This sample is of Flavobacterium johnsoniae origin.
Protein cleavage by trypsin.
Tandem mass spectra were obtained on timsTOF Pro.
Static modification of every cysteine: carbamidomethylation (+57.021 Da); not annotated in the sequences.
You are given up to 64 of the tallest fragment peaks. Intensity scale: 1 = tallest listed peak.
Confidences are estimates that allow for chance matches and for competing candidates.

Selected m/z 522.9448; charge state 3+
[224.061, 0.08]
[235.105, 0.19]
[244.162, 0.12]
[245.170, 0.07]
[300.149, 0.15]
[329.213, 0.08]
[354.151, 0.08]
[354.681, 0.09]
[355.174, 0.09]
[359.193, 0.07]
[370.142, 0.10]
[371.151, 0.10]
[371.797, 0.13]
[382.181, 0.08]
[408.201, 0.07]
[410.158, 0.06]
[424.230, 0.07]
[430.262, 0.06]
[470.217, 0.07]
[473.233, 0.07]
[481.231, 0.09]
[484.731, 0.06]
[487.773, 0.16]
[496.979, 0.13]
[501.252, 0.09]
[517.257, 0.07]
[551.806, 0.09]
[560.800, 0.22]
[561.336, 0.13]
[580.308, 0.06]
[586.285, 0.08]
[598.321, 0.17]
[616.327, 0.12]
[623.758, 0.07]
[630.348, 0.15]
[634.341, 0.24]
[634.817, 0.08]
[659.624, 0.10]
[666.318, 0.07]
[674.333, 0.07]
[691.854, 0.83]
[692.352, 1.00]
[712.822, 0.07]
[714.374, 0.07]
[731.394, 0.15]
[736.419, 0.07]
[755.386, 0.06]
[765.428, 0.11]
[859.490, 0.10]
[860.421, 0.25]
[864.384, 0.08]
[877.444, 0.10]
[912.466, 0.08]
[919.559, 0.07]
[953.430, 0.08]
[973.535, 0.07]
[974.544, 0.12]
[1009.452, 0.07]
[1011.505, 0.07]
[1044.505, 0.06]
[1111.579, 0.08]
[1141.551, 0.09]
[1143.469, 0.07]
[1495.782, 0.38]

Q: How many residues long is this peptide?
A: Residues: 14.

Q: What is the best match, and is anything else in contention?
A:
  AIDFFNKTEASVPK, probability 99%

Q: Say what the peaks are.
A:
| m/z | ion |
|---|---|
| 244.162 | y2 |
| 430.262 | y4 |
| 630.348 | y6 |
| 731.394 | y7 |
| 859.490 | y8 |
| 973.535 | y9 |
| 560.800 | y10++ |
| 634.341 | y11++ |
| 691.854 | y12++ |
| 1495.782 | y13 |
| 714.374 | y7-NH3 |
| 551.806 | y10-H2O++ |
| 359.193 | int KTE |
| 473.233 | int NKTE |
| 692.352 | y12++ isotope |

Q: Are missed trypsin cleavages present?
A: 1, on the C-terminal side of K7.

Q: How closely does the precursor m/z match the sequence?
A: The mass error is +2.3 ppm, as the calculated m/z is 522.9436.

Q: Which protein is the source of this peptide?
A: Tetratricopeptide repeat protein (SAMN05444388_109159, A0A1M5S7X6), residues 227 to 240.

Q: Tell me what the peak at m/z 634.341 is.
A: You are looking at y11++ at m/z 634.341, which corresponds to the last 11 residues (FFNKTEASVPK), charge 2+.